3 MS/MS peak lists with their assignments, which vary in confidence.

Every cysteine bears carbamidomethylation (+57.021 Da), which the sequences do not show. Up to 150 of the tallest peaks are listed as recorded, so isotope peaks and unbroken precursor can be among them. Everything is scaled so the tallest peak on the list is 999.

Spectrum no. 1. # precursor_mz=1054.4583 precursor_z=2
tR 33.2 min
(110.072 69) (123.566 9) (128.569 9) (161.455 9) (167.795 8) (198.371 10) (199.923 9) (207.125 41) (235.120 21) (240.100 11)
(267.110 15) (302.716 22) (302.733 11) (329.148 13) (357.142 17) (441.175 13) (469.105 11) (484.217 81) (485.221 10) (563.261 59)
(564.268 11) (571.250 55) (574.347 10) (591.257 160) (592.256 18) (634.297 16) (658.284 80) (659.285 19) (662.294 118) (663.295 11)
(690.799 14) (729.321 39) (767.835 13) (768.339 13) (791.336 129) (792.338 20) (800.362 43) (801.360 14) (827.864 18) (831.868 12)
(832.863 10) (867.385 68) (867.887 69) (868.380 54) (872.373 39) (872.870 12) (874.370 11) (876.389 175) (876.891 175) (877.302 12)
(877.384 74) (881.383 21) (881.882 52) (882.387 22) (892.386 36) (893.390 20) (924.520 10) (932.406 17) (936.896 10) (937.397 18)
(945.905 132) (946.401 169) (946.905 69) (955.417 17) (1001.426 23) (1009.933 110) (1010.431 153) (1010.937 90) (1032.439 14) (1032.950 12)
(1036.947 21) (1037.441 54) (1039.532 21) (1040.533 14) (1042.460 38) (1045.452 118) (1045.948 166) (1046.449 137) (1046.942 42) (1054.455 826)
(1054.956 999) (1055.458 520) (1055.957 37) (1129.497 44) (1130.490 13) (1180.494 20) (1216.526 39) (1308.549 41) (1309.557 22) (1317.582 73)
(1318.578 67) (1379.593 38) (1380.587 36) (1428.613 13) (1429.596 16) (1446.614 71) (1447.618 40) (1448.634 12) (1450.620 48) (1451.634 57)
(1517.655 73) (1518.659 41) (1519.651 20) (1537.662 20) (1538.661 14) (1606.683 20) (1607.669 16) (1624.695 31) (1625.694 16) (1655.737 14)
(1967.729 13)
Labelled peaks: 484.22 (y(4)) | 571.25 (y(5) +S) | 658.28 (y(6) +S) | 729.32 (y(7) +A) | 800.36 (y(8) +A) | 1042.46 (y(11) +GGQ) | 1129.50 (y(12) +S) | 1216.53 (y(13) +S) | 1317.58 (y(14) +T) | 1446.61 (y(15) +E) | 1517.66 (y(16) +A) | 827.86 (y(17)++ +H) | 876.39 (y(18)++ +P) | 955.42 (y(20)++ +GT) | 357.14 (b(4)) | 591.26 (b(6) +PH) | 662.29 (b(7) +A) | 791.34 (b(8) +E) | 892.39 (b(9) +T) | 1180.49 (b(13)) | 1308.55 (b(14) +Q) | 1379.59 (b(15) +A) | 1450.62 (b(16) +A) | 1537.66 (b(17) +S) | 1624.70 (b(18) +S) | 881.38 (b(19)++ +H) | 945.91 (b(20)++ +E) | 1009.93 (b(21)++ +Q) | 329.15 (y(3)-H2O) | 1428.61 (y(15)-H2O) | 1429.60 (y(15)-NH3) | 867.39 (y(18)-H2O++) | 874.37 (b(9)-H2O) | 1606.68 (b(18)-H2O) | 872.37 (b(19)-H2O++) | 936.90 (b(20)-H2O++) | 937.40 (b(20)-NH3++) | 1001.43 (b(21)-NH3++) | 563.26 (a(6)) | 634.30 (a(7)) | 1045.45 (p-H2O++) | 1045.95 (p-NH3++) | 1054.46 (p++) | 207.13 (internal PH-CO) | 235.12 (internal PH) | 267.11 (internal HE) | 441.18 (internal SSHE) | 110.07 (Imm-H) | 485.22 (y(4) iso1) | 564.27 (a(6) iso1) | 592.26 (b(6) iso1) | 659.29 (y(6) iso1) | 663.30 (b(7) iso1) | 792.34 (b(8) iso1) | 801.36 (y(8) iso1) | 867.89 (y(18)-H2O++ iso1) | 872.87 (b(19)-H2O++ iso1) | 876.89 (y(18)++ iso1) | 893.39 (b(9) iso1) | 946.40 (b(20)++ iso1) | 946.91 (b(20)++ iso2) | 1010.43 (b(21)++ iso1) | 1010.94 (b(21)++ iso2) | 1046.45 (p-NH3++ iso1) | 1046.94 (p-NH3++ iso2) | 1054.96 (p++ iso1) | 1055.46 (p++ iso2) | 1055.96 (p++ iso3) | 1309.56 (b(14) iso1) | 1318.58 (y(14) iso1) | 1380.59 (b(15) iso1) | 1447.62 (y(15) iso1) | 1451.63 (b(16) iso1) | 1518.66 (y(16) iso1) | 1519.65 (y(16) iso2) | 1538.66 (b(17) iso1) | 1625.69 (b(18) iso1)
Proposed peptide: (pyro)-QSGTPHAETSSGGQAASSHEQA
Chance of being right: 99%

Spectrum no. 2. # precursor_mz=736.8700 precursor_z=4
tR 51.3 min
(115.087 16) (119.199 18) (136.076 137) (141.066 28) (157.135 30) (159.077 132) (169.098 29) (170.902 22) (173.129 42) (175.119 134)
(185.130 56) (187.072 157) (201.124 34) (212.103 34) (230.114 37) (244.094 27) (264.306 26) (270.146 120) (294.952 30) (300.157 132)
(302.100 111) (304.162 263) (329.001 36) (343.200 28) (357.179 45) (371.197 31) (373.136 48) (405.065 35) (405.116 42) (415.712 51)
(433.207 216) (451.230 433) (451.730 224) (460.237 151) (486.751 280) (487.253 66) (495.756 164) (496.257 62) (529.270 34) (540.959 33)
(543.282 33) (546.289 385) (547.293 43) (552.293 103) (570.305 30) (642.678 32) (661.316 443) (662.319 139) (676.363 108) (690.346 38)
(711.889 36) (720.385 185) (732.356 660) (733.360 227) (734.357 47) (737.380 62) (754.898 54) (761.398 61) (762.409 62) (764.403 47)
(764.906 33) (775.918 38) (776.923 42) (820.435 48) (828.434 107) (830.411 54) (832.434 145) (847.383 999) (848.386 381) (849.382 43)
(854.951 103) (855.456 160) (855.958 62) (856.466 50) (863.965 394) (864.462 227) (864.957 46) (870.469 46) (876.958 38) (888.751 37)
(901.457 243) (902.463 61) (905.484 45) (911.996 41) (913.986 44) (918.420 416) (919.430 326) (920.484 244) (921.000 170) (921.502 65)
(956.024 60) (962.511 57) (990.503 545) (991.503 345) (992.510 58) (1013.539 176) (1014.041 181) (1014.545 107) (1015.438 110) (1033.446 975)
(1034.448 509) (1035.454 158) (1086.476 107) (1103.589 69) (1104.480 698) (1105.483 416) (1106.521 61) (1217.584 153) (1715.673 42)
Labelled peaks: 175.12 (y(1) +R) | 304.16 (y(2) +E) | 433.21 (y(3) +E) | 546.29 (y(4) +L) | 661.32 (y(5) +D) | 732.36 (y(6) +A) | 847.38 (y(7) +D) | 918.42 (y(8) +A) | 1033.45 (y(9) +D) | 1104.48 (y(10) +A) | 1217.58 (y(11) +L) | 921.00 (b(21)++) | 676.36 (b(23)+++ +AD) | 529.27 (y(4)-NH3) | 1015.44 (y(9)-H2O) | 1086.48 (y(10)-H2O) | 570.31 (b(13)-NH3++) | 820.44 (b(19)-NH3++) | 855.46 (b(20)-H2O++) | 912.00 (b(21)-H2O++) | 230.11 (a(3)) | 141.07 (internal AS-H2O) | 157.14 (internal AL-CO) | 159.08 (internal AS) | 173.13 (internal SL-CO) | 185.13 (internal AL) | 187.07 (internal AD) | 201.12 (internal SL) | 300.16 (internal LAD) | 302.10 (internal DAD) | 343.20 (internal ASAL) | 371.20 (internal ALAD) | 373.14 (internal ADAD) | 547.29 (y(4) iso1) | 662.32 (y(5) iso1) | 733.36 (y(6) iso1) | 734.36 (y(6) iso2) | 848.39 (y(7) iso1) | 849.38 (y(7) iso2) | 855.96 (b(20)-H2O++ iso1) | 856.47 (b(20)-H2O++ iso2) | 919.43 (y(8) iso1) | 921.50 (b(21)++ iso1) | 1034.45 (y(9) iso1) | 1035.45 (y(9) iso2) | 1105.48 (y(10) iso1)
Proposed peptide: (ac)-TGGSLSVAAGGKKAEAAASALADADADLEER
Chance of being right: 70%
Alternatives: TGGSLSVAAGGK(ac)KAEAAASALADADADLEER [10%]; TGGSLSVAAGGKK(ac)AEAAASALADADADLEER [10%]
These differ only in where the modification sits.

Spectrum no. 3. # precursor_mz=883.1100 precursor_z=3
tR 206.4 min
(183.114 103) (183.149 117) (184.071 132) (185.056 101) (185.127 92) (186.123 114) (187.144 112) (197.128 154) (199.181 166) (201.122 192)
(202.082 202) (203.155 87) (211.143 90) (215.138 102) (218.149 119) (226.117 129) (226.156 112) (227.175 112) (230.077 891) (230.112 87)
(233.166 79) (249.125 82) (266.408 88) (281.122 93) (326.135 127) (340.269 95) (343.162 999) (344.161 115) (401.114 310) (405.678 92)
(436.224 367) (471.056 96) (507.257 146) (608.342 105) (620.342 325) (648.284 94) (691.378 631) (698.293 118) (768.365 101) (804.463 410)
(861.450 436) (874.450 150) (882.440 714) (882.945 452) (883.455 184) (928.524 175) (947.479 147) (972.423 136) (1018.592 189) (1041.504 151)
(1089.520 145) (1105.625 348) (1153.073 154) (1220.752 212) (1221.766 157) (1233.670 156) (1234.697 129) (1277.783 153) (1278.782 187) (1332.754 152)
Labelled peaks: 218.15 (y(2) +AK) | 436.22 (y(4) +SM) | 507.26 (y(5) +A) | 620.34 (y(6) +L) | 691.38 (y(7) +A) | 804.46 (y(8) +L) | 1018.59 (y(10) +TL) | 1105.63 (y(11) +S) | 1332.75 (y(13) +VQ) | 1153.07 (y(21)++) | 230.08 (b(2) +ND) | 343.16 (b(3) +L) | 201.12 (y(2)-NH3) | 608.34 (y(12)-H2O++) | 326.14 (b(3)-NH3) | 202.08 (a(2)) | 185.13 (internal LA) | 187.14 (internal TL-CO) | 197.13 (internal TL-H2O) | 199.18 (internal LL-CO) | 215.14 (internal TL) | 227.18 (internal LL) | 230.11 (internal TQ)
Proposed peptide: NDLFENTN(deam)HTQVQSTLLALASMAK
Chance of being right: 35%
Alternatives: NDLFEN(deam)TNHTQVQSTLLALASMAK [30%]; NDLFENTNHTQVQSTLLALASMAK at M+1 [15%]; NDLFENTNHTQ(deam)VQSTLLALASMAK [10%]

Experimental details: The sample under study is from Homo sapiens. Fragmentation was done with HCD.